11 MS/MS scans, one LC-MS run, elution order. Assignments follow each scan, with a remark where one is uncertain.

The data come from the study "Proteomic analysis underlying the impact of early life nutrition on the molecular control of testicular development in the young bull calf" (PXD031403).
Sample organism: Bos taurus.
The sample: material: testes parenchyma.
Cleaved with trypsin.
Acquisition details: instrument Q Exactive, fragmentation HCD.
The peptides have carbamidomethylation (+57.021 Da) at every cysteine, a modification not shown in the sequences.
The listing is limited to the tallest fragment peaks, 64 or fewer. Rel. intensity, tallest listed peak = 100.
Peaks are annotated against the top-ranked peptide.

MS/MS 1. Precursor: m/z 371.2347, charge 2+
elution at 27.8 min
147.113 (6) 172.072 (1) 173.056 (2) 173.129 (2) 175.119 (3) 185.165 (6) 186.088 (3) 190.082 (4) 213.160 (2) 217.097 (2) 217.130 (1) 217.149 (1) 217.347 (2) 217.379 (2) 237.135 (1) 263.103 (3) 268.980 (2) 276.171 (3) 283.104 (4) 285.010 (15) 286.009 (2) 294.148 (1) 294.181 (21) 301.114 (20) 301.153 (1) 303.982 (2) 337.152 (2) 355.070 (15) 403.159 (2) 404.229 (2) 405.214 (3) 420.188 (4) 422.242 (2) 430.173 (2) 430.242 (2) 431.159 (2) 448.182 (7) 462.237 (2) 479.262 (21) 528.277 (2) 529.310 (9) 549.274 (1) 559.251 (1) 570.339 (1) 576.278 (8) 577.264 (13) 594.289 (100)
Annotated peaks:
175.12 → y(1)
185.17 → a(2)
213.16 → b(2)
430.24 → y(4)
529.31 → y(5)
Peptide call: VIVGTPR (0.80)

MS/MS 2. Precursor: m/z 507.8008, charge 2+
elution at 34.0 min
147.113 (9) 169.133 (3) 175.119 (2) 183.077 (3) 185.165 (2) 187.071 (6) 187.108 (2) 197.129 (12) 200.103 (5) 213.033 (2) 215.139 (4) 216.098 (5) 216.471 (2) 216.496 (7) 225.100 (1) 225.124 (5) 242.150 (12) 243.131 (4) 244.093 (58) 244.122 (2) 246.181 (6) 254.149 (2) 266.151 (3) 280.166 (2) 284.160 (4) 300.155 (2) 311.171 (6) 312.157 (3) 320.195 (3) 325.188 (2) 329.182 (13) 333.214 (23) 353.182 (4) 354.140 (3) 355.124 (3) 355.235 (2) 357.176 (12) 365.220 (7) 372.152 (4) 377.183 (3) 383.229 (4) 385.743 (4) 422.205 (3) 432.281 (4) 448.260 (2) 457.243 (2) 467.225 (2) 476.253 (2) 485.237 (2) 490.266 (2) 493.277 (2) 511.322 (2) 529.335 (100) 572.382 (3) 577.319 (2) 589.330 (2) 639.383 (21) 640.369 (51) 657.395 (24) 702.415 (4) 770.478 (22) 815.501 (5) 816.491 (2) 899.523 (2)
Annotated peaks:
147.11 → y(1)
183.08 → b(2)-NH3
200.10 → b(2)
490.27 → y(4)
589.33 → y(5)
639.38 → b(6)
702.42 → y(6)
815.50 → y(7)
Peptide call: AQLLVNTQK (0.90)
Molecular formula: C44H79N13O14; Mass error: +0.1 ppm; Share of listed intensity explained: 10%
Probably co-isolated: GGEIQPVSVK [z=2] - b(3) 244.09, y(2) 246.18, y(3) 333.21, b(4) 357.18, y(4) 432.28, b(5) 485.24, y(5) 529.34, y(6) 657.40, y(7) 770.48, y(8) 899.52

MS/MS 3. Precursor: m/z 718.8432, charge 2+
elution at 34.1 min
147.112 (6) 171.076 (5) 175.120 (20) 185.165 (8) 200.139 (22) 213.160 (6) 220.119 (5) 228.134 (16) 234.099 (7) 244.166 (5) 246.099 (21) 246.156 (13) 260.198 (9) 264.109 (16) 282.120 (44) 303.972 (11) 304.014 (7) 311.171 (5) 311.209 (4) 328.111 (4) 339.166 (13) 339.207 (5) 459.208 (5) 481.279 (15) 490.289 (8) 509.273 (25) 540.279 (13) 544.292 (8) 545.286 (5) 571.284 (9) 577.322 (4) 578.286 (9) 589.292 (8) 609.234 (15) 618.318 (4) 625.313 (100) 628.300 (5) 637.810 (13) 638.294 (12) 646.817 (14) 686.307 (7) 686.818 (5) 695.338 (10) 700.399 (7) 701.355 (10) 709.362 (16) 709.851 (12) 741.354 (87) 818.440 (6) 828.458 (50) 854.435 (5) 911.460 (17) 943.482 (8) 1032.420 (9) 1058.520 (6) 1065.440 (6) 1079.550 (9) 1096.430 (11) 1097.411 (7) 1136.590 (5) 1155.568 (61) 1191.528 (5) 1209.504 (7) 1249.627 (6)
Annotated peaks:
175.12 → y(1)
246.16 → y(2)
264.11 → b(3)-H2O
282.12 → b(3)
578.29 → y(11)++
609.23 → b(6)
637.81 → y(12)-H2O++
646.82 → y(12)++
828.46 → y(8)
943.48 → y(9)
1058.52 → y(10)
1155.57 → y(11)
1191.53 → b(12)
Peptide call: GSHPDDPASVVEAR (0.99)
Molecular formula: C59H93N19O23; Mass error: +1.9 ppm; Share of listed intensity explained: 30%

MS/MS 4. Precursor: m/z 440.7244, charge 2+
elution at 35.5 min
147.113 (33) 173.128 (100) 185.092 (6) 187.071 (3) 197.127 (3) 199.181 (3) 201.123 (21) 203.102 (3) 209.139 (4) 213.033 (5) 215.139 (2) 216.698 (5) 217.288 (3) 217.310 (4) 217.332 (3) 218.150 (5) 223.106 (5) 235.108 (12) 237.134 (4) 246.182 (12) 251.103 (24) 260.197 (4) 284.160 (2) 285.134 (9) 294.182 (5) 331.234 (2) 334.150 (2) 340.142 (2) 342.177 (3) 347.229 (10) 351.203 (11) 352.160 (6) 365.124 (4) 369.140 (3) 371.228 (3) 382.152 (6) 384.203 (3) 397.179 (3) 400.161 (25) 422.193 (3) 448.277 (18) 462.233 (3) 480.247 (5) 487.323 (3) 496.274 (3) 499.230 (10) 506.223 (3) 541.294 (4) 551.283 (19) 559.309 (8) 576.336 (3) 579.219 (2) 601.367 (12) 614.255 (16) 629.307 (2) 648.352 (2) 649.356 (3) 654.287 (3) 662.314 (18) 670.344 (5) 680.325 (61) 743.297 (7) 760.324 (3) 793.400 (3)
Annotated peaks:
147.11 → y(1)
173.13 → a(2)
187.07 → internal EG
201.12 → b(2)
294.18 → y(2)
351.20 → y(3)
462.23 → y(4)-H2O
480.25 → y(4)
551.28 → y(5)
662.31 → y(6)-H2O
680.33 → y(6)
Peptide call: SLEAEGFK (0.99)
Molecular formula: C39H61N9O14; Mass error: +0.5 ppm; Share of listed intensity explained: 48%

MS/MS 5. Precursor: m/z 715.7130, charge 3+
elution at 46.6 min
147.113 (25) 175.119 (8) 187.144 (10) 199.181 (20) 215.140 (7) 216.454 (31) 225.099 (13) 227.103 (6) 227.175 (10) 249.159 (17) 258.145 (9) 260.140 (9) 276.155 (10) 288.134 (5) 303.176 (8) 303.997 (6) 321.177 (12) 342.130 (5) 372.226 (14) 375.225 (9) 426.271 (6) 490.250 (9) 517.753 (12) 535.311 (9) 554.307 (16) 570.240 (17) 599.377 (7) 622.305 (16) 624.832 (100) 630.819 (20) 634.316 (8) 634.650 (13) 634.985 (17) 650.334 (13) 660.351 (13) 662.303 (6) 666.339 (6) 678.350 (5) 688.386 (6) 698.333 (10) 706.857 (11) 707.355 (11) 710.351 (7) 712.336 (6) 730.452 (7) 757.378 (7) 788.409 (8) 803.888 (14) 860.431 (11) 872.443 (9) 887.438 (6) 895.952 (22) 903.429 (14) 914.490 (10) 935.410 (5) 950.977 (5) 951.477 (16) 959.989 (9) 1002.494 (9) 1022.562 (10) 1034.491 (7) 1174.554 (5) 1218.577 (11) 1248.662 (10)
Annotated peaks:
147.11 → y(1)
199.18 → a(2)
227.18 → b(2)
258.15 → y(2)-NH3
372.23 → y(3)
426.27 → b(4)
634.32 → y(10)-NH3++
757.38 → y(6)
803.89 → y(13)++
860.43 → y(14)++
887.44 → b(15)++
895.95 → y(15)++
950.98 → y(16)-H2O++
951.48 → y(16)-NH3++
959.99 → y(16)++
Peptide call: LLQALGQHYNHLQEQPQK (0.90)
Molecular formula: C95H149N29O28; Mass error: +2.1 ppm; Share of listed intensity explained: 24%

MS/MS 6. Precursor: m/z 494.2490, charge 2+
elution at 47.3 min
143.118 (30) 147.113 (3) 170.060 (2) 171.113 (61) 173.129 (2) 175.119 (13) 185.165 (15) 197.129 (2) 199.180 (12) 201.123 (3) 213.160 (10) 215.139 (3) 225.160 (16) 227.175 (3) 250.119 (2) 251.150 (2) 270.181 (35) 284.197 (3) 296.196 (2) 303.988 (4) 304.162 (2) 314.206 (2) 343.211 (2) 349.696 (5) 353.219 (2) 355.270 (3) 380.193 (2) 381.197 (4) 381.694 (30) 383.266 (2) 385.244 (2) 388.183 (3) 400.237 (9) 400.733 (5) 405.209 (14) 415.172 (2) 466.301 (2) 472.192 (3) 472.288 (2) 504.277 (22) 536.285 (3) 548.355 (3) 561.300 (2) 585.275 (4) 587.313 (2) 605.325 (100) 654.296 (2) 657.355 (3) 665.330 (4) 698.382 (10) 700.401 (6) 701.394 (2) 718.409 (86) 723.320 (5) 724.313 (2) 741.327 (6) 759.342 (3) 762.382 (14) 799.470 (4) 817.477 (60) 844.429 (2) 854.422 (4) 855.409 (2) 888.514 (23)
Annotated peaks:
250.12 → a(2)
415.17 → b(3)
472.19 → b(4)
585.28 → b(5)
654.30 → b(6)-H2O
741.33 → b(7)-H2O
759.34 → b(7)
854.42 → b(8)-H2O
855.41 → b(8)-NH3
Peptide call: YNHGLSSLP (0.90)
Molecular formula: C44H66N12O14; Mass error: +1.3 ppm; Share of listed intensity explained: 4%

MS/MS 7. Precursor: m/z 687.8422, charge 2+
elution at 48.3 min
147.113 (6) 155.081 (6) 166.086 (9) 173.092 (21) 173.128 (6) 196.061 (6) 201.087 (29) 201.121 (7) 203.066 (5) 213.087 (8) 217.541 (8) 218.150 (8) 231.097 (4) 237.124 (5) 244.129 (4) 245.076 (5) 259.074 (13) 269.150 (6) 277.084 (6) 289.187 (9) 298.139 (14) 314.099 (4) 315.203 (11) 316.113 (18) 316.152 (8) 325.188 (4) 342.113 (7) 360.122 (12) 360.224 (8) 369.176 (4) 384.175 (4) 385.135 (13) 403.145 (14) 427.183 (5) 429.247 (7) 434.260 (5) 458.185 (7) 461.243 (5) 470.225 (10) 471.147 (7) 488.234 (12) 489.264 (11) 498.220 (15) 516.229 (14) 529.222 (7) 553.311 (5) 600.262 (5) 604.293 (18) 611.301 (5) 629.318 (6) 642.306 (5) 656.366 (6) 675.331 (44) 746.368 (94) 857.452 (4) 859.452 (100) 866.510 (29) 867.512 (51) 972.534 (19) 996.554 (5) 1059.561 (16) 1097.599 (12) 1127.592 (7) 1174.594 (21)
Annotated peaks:
147.11 → y(1)
173.09 → a(2)
201.09 → b(2)
201.12 → y(2)-NH3
203.07 → internal DS
218.15 → y(2)
245.08 → internal ED
289.19 → y(3)
298.14 → internal DSL-H2O
316.11 → b(3)
316.15 → internal DSL
360.22 → y(4)
385.14 → b(4)-H2O
403.15 → b(4)
488.23 → a(5)
489.26 → y(5)
498.22 → b(5)-H2O
516.23 → b(5)
604.29 → y(6)
611.30 → b(6)-H2O
629.32 → b(6)
675.33 → y(7)
746.37 → y(8)
859.45 → y(9)
972.53 → y(10)
1059.56 → y(11)
1174.59 → y(12)
Peptide call: AEDSLLAADEAAAK (0.99)
Molecular formula: C57H95N15O24; Mass error: +1.8 ppm; Share of listed intensity explained: 63%

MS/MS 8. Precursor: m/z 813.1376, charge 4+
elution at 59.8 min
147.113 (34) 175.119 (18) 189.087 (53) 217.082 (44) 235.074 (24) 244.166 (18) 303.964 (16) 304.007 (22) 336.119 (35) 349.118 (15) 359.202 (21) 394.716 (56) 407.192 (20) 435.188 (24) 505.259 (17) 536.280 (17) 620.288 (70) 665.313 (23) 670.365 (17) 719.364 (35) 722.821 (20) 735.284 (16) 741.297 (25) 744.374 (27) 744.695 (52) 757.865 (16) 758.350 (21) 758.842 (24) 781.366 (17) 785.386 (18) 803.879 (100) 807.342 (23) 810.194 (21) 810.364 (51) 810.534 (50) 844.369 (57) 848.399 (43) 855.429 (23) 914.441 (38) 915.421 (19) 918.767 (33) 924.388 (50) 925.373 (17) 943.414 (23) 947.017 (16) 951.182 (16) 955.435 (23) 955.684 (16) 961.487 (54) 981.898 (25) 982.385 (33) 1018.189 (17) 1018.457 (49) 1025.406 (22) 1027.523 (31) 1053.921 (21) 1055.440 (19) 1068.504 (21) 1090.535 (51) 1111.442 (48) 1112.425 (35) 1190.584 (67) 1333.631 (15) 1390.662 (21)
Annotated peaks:
175.12 → y(1)
244.17 → a(3)
536.28 → y(4)
744.70 → y(20)+++
848.40 → y(23)+++
918.77 → y(26)+++
1018.46 → b(11)
1390.66 → y(11)
Peptide call: SALSHPGGSSHPPDLGTSSSTTSEIHWTPYR (0.60)
Probably co-isolated: DYGVYLEDSGHTLR [z=2] - b(3) 336.12, b(4) 435.19, y(6) 670.37, y(7) 785.39, y(10) 1190.58

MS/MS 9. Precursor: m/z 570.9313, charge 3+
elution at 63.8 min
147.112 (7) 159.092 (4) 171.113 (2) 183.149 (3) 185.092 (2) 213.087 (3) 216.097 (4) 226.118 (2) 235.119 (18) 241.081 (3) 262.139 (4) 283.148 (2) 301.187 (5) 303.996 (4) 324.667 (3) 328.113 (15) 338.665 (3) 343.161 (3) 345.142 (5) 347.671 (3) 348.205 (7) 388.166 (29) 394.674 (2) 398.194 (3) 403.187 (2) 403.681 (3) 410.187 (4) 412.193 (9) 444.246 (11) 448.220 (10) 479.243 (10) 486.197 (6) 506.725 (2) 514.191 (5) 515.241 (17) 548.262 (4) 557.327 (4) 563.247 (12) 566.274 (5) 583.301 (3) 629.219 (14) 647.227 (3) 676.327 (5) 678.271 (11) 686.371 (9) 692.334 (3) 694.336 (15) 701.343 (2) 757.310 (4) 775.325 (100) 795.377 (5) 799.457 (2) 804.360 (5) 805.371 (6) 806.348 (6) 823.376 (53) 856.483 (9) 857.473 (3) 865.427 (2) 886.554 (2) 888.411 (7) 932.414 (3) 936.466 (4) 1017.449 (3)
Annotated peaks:
147.11 → y(1)
159.09 → imm(W)
185.09 → internal PD-CO
213.09 → internal PD
216.10 → y(3)-NH3++
235.12 → b(2)
262.14 → y(2)
328.11 → internal PDD
338.67 → b(6)-H2O++
345.14 → internal SQE
347.67 → b(6)++
348.21 → b(3)
388.17 → y(6)++
403.19 → b(7)-H2O++
403.68 → b(7)-NH3++
412.19 → b(7)++
448.22 → y(3)
479.24 → b(4)
514.19 → internal PDDW
548.26 → b(5)-H2O
563.25 → y(4)
566.27 → b(5)
629.22 → internal PDDWD
676.33 → b(6)-H2O
678.27 → y(5)
694.34 → b(6)
757.31 → y(6)-H2O
775.33 → y(6)
795.38 → a(7)
805.37 → b(7)-H2O
806.35 → b(7)-NH3
823.38 → b(7)
888.41 → y(7)
936.47 → b(8)
1017.45 → y(8)
Peptide call: PHLMSQELPDDWDK (0.90)
Molecular formula: C75H111N19O25S; Mass error: +0.1 ppm; Share of listed intensity explained: 76%

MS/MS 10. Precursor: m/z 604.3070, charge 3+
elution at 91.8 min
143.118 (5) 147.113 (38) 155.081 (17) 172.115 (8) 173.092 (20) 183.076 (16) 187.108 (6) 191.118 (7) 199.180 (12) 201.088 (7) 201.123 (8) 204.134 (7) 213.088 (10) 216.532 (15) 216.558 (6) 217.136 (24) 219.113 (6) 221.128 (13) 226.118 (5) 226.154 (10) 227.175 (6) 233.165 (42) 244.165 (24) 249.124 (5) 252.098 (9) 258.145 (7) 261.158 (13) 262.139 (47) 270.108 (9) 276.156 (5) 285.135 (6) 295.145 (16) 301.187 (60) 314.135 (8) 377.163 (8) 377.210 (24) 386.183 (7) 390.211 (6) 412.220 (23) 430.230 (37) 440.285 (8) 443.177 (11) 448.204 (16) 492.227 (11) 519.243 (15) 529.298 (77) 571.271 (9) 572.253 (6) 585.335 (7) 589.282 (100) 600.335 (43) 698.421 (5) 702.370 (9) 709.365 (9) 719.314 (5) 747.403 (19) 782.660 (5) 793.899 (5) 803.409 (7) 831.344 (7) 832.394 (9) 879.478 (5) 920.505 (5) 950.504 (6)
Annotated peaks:
147.11 → y(1)
187.11 → y(2)-NH3
204.13 → y(2)
390.21 → y(3)
709.37 → y(6)
879.48 → y(8)
950.50 → y(9)
Peptide call: [+42.0106]-M[+15.9949]LTAEEKAAVTAFWGK (0.90)
Molecular formula: C82H127N19O25S; Mass error: +1.1 ppm; Share of listed intensity explained: 8%

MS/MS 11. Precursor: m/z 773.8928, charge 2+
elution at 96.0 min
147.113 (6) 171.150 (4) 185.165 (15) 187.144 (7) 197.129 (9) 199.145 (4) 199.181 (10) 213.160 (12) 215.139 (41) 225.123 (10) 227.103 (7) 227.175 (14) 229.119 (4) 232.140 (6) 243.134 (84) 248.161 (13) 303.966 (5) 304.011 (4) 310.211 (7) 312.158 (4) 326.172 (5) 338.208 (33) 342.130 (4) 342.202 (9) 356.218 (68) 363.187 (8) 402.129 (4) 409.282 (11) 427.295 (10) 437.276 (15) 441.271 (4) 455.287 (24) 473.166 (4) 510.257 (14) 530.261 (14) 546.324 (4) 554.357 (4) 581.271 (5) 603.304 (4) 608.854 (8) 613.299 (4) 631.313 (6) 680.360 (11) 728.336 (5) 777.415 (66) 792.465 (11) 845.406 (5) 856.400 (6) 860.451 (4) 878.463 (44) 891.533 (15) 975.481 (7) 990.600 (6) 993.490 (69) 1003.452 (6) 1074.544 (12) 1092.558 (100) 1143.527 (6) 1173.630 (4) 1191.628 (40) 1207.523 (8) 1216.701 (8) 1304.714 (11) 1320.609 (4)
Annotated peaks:
199.18 → a(2)
227.18 → b(2)
232.14 → y(2)
581.27 → y(5)
728.34 → y(6)
856.40 → y(7)
1143.53 → y(10)-CH4SO
1207.52 → y(10)
1320.61 → y(11)
Peptide call: LLLGFM[+15.9949]QFAYDGR (0.90)
Molecular formula: C72H107N17O19S; Mass error: +3.9 ppm; Share of listed intensity explained: 7%
Probably co-isolated: ELLVVDTPGLFDTK [z=2] - y(1) 147.11, b(2) 243.13, y(2) 248.16, b(3) 356.22, y(3) 363.19, b(4) 455.29, y(4) 510.26, b(5) 554.36, y(6) 680.36, y(7) 777.42, y(8) 878.46, y(9) 993.49, y(10) 1092.56, y(11) 1191.63, y(12) 1304.71